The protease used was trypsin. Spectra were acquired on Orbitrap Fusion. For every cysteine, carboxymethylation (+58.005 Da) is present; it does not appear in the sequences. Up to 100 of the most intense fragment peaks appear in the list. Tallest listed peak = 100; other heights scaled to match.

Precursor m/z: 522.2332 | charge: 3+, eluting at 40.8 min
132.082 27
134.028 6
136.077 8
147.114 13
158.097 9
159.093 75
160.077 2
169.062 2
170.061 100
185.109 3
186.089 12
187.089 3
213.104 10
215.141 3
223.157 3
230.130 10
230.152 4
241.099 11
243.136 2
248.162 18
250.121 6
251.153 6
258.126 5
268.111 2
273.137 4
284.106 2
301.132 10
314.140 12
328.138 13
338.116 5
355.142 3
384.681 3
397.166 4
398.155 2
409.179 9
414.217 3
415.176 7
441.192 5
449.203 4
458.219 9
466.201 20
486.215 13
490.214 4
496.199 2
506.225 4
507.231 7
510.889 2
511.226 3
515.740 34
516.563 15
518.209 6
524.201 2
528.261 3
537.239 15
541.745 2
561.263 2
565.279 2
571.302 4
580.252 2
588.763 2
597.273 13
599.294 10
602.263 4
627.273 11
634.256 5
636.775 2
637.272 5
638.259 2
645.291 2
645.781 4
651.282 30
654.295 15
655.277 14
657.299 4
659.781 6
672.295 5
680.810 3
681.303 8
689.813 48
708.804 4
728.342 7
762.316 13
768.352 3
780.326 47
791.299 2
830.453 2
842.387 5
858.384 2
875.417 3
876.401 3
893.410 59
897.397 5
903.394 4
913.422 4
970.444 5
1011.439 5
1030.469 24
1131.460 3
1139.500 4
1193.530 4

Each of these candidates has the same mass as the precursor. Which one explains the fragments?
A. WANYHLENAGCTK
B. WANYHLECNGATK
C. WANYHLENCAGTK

The answer is A, WANYHLENAGCTK.

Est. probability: 99%
Peak annotations:
m/z 136.08: Y immonium
m/z 147.11: y1
m/z 159.09: W immonium
m/z 186.09: internal-AN
m/z 215.14: internal-LE-CO
m/z 223.16: internal-HL-CO
m/z 230.13: a2
m/z 230.15: y2-H2O
m/z 243.14: internal-LE
m/z 248.16: y2
m/z 251.15: internal-HL
m/z 258.13: b2
m/z 273.14: internal-YH-CO
m/z 301.13: internal-YH
m/z 328.14: b5-NH3^2+
m/z 355.14: b3-NH3
m/z 384.68: b6-NH3^2+
m/z 409.18: y3
m/z 414.22: internal-YHL
m/z 415.18: internal-NYH
m/z 449.20: b7-NH3^2+
m/z 466.20: y4
m/z 486.22: internal-ANYH
m/z 506.23: b8-NH3^2+
m/z 507.23: y9-NH3^2+
m/z 515.74: y9^2+
m/z 516.56: parent-NH3^3+
m/z 518.21: b4-NH3
m/z 528.26: internal-NYHL
m/z 537.24: y5
m/z 541.75: b9-NH3^2+
m/z 588.76: y10-NH3^2+
m/z 597.27: y10^2+
m/z 634.26: y6-NH3
m/z 645.29: y11-H2O^2+
m/z 645.78: y11-NH3^2+
m/z 651.28: y6
m/z 654.30: y11^2+
m/z 672.30: b5
m/z 680.81: y12-H2O^2+
m/z 681.30: y12-NH3^2+
m/z 689.81: y12^2+
m/z 762.32: y7-H2O
m/z 768.35: b6-NH3
m/z 780.33: y7
m/z 893.41: y8
m/z 897.40: b7-NH3
m/z 1011.44: b8-NH3
m/z 1030.47: y9
m/z 1139.50: b10-NH3
m/z 1193.53: y10